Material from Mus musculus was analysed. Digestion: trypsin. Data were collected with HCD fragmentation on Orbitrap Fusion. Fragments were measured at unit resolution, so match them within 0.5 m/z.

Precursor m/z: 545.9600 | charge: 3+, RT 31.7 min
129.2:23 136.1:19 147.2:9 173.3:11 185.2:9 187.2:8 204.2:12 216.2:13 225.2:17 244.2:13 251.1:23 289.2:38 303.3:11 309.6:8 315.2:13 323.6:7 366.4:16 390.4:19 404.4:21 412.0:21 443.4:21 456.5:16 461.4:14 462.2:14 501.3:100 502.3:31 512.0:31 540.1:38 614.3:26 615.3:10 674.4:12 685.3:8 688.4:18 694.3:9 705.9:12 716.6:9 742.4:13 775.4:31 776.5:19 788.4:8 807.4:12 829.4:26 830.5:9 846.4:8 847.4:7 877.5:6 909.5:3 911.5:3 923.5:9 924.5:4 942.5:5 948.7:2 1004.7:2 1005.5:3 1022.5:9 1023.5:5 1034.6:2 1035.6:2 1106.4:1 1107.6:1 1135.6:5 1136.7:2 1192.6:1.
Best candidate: SHKPLMLSQLPDNR [99%]
PTMs: none | Elemental formula: C70H118N22O21S | Theoretical neutral mass: 1634.8563 Da | Intensity explained: 52% | Protein: Ras-related protein Rab-33B (Rab33b, O35963) | Position in protein: 201-214 | Species: Mus musculus | Observed mass: 1634.858 Da | Order taken from the database: S1-H2, K3-M6, P11-D12, N13-R14
Peaks accounted for:
225.2	b2
251.1	y4 2+
289.2	y2
404.4	b7 2+
501.3	y4
502.3	y4 isotope
512.0	b9 2+
540.1	p-H2O 3+
614.3	y5
615.3	y5 isotope
674.4	b12 2+
694.3	b6
742.4	y6
807.4	b7
829.4	y7
830.5	y7 isotope
877.5	b8-NH3
942.5	y8
1004.7	b9-H2O
1005.5	b9-NH3
1022.5	b9
1023.5	b9 isotope
1135.6	b10
1136.7	b10 isotope